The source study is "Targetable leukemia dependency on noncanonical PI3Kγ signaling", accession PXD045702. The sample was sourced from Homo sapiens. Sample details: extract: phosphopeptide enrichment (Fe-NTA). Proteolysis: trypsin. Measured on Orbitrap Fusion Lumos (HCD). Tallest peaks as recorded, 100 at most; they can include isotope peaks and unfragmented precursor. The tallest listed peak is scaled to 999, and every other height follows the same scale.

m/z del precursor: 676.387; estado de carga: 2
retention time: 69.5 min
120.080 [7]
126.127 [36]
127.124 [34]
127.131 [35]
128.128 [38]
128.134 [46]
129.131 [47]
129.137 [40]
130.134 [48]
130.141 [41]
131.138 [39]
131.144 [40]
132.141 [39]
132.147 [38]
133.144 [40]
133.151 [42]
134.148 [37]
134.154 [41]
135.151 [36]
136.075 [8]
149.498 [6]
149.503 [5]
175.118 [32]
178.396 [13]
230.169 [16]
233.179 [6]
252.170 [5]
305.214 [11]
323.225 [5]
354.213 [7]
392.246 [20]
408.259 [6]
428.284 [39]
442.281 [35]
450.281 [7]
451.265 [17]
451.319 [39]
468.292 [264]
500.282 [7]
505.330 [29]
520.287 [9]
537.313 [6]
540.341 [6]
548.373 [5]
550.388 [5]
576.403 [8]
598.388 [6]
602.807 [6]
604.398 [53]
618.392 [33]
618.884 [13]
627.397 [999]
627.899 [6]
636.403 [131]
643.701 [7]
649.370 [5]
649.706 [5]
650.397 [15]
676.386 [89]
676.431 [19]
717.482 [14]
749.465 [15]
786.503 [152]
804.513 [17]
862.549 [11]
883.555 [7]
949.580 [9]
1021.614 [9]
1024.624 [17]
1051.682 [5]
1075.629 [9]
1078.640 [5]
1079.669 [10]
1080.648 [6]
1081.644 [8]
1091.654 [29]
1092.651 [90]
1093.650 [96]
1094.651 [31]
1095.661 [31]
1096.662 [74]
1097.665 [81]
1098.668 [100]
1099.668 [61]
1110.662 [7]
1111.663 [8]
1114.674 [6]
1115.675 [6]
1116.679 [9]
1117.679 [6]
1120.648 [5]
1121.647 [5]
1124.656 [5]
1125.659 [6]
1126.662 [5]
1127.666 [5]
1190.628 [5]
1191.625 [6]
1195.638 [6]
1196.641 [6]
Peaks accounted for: y1 +R 175.118 | y4 +PPV 468.292 | b1 +[TMTpro]-S 392.246 | b2 +L 505.330 | b3 +V 604.398 | b4 +I 717.482 | y3-NH3 354.213 | y4-H2O 450.281 | y4-NH3 451.265 | y5-H3PO4 537.313 | y6-H3PO4 650.397 | y7-H3PO4 749.465 | y8-H3PO4 862.549 | b5-H3PO4 786.503 | b6-H3PO4 883.555 | b8-H3PO4 1079.669 | a3 576.403 | parent-H3PO4^2+ 627.397 | parent^2+ 676.386 | whole tag 305.214 | tag reporter 126.127 | tag reporter 127.124 | tag reporter 127.131 | tag reporter 128.128 | tag reporter 128.134 | tag reporter 129.131 | tag reporter 129.137 | tag reporter 130.134 | tag reporter 130.141 | tag reporter 131.138 | tag reporter 131.144 | tag reporter 132.141 | tag reporter 132.147 | tag reporter 133.144 | tag reporter 133.151 | tag reporter 134.148 | tag reporter 134.154 | tag reporter 135.151 | parent-H3PO4^2+ isotope 627.899
Leading candidate: [TMTpro]-SLVIS[Phospho]PPVR
Probability correct: 0.99
Monoisotopic mass: 1350.7597 Da
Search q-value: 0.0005
Protein match: Bridging integrator 2 (BIN2, Q9UBW5)
Residues: 259-267
Precursor neutral mass: 1350.759 Da